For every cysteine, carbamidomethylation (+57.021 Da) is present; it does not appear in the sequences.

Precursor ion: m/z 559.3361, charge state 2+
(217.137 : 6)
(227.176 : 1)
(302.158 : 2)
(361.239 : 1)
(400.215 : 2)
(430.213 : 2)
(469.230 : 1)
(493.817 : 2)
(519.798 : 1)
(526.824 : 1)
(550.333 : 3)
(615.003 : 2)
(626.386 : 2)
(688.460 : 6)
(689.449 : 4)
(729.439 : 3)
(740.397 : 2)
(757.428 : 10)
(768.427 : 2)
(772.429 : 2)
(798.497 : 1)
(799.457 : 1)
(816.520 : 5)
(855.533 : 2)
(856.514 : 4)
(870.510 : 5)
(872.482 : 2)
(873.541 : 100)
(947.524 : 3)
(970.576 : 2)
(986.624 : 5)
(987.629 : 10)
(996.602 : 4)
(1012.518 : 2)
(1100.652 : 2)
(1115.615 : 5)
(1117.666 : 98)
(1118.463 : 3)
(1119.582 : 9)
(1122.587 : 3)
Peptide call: MIGQK(+86.04)LITK (probable, 90%)
Modified residues: hydroxyisobutyrylation on K5
Chemical formula: C50H92N12O14S
Mass error: -0.0 ppm
Share of listed intensity explained: 78%
Protein: Succinate--CoA ligase [ADP-forming] subunit beta, mitochondrial (Sucla2, Q9Z2I9)
Measured neutral mass: 1116.658 Da
Order taken from the database: K5-L6, T8-K9
Fragment matches:
* 217.137 = a2
* 227.176 = internal LI
* 430.213 = b4
* 493.817 = y8(2+)
* 550.333 = precursor-18(2+)
* 688.460 = y5
* 740.397 = b6-17
* 757.428 = b6
* 816.520 = y6
* 855.533 = y7-18
* 856.514 = y7-17
* 870.510 = b7
* 873.541 = y7
* 986.624 = y8
* 1117.666 = precursor

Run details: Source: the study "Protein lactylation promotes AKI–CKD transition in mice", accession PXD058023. Organism of origin: Mus musculus. Sample conditions: material: kidney. Enzyme: trypsin. Spectra were acquired on timsTOF Pro. The software merged each recognised isotope cluster into one peak at charge 1.